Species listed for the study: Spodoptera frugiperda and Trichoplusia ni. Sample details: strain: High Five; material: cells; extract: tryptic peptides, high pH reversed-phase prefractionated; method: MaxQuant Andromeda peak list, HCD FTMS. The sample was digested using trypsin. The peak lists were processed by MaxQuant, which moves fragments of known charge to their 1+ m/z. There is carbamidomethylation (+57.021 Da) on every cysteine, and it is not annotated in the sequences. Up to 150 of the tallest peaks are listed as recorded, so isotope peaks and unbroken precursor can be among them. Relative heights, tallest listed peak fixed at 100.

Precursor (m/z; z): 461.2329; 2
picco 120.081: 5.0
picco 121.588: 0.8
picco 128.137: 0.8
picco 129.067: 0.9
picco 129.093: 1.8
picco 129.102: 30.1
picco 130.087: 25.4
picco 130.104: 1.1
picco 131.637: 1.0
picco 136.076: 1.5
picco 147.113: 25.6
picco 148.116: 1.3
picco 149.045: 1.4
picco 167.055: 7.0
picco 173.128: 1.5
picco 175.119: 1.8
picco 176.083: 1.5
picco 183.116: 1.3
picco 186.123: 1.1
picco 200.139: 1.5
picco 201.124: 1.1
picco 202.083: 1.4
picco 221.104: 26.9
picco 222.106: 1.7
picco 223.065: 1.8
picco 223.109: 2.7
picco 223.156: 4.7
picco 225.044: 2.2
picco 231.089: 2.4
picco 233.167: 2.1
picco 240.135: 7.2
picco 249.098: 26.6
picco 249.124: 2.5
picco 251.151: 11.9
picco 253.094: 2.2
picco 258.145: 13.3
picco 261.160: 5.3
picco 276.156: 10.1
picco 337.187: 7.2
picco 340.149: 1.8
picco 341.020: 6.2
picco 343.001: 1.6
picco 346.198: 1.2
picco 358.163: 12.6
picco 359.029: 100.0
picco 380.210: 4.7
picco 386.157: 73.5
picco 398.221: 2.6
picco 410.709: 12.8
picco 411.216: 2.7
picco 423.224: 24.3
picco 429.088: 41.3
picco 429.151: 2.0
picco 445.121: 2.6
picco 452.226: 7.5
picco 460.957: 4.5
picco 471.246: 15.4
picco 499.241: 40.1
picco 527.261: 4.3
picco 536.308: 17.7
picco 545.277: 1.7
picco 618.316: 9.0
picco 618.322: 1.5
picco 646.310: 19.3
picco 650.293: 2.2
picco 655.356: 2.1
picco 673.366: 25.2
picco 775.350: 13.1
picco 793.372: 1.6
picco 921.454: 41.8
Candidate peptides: {"(-17.03)-QHHLFEK": 0.99}
Mods: cyclisation to pyroglutamate on the N-terminus
Calculated monoisotopic mass: 920.4505 Da
Error: +0.9 ppm
Bonds covered: 5 of 6
Neutral mass: 920.451 Da
Peaks accounted for: {"120.081": "immonium F", "129.102": "y1-H2O", "130.087": "y1-NH3", "130.104": "y1-H2O M+1", "147.113": "y1", "148.116": "y1 M+1", "221.104": "a2", "222.106": "a2 M+1", "223.156": "internal HL-CO", "231.089": "b2-H2O", "249.098": "b2", "251.151": "internal HL", "258.145": "y2-H2O", "261.160": "internal LF", "276.156": "y2", "337.187": "y5++", "358.163": "a3", "386.157": "b3", "398.221": "internal HLF", "423.224": "y3", "452.226": "p-H2O++", "471.246": "a4", "499.241": "b4", "527.261": "internal HLFE", "536.308": "y4", "618.316": "a5", "646.310": "b5", "655.356": "y5-H2O", "673.366": "y5", "775.350": "b6", "921.454": "p"}